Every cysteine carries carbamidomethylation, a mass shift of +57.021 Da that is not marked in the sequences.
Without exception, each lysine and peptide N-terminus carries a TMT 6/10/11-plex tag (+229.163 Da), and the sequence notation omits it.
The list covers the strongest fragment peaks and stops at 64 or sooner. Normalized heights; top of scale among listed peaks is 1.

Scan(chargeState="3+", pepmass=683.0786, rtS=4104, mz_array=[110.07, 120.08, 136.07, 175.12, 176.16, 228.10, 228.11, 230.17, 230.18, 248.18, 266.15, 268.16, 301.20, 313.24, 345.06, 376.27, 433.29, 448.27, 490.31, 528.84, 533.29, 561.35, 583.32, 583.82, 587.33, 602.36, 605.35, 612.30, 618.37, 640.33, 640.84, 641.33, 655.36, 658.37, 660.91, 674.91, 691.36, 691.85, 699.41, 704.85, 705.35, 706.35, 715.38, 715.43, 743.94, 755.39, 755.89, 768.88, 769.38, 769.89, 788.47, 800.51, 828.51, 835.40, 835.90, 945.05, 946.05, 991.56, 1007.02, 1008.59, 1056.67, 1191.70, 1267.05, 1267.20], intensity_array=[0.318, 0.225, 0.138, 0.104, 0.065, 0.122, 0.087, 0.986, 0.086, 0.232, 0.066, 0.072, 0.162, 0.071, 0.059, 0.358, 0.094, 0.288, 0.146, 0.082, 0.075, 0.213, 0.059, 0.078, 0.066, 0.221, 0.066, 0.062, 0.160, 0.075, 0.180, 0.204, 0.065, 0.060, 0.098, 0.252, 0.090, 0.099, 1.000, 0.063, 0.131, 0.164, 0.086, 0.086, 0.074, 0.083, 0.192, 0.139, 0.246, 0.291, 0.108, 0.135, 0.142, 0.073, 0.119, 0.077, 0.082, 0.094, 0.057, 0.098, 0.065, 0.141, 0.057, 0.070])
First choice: AFIGPIYKPPEK
Estimated confidence: 0.99
Modifications: only the fixed ones; Elemental formula: C91[13C]12H162N17[15N]3O22; Monoisotopic mass: 2046.2486 Da; Precursor mass error: -16.9 ppm; Matched intensity: 48%; Bond coverage: 9 of 11; Protein: NEDD4-binding protein 2-like 2 (N4bp2l2, Q8JZS6); Taxon: Mus musculus
Fragment ions:
* 120.08 = imm(F)
* 136.07 = imm(Y)
* 230.17 = cleaved tag
* 268.16 = internal IGP
* 301.20 = b1
* 376.27 = y1
* 448.27 = b2
* 528.84 = y5^2+
* 561.35 = b3
* 602.36 = y3
* 618.37 = b4
* 674.91 = b8^2+
* 699.41 = y4
* 743.94 = y9^2+
* 800.51 = a6
* 828.51 = b6
* 991.56 = b7
* 1056.67 = y5

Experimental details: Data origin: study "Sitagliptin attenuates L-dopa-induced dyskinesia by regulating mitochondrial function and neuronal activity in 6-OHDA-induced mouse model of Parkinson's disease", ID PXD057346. The sample is from Mus musculus. Conditions of this sample: run type: fraction series; material: striatum; mixed conditions: vehicle + L-dopa and sitagliptin + L-dopa; fraction: fraction 05. Protein digestion was performed with trypsin. Spectra were recorded on Orbitrap Exploris 240 using HCD fragmentation.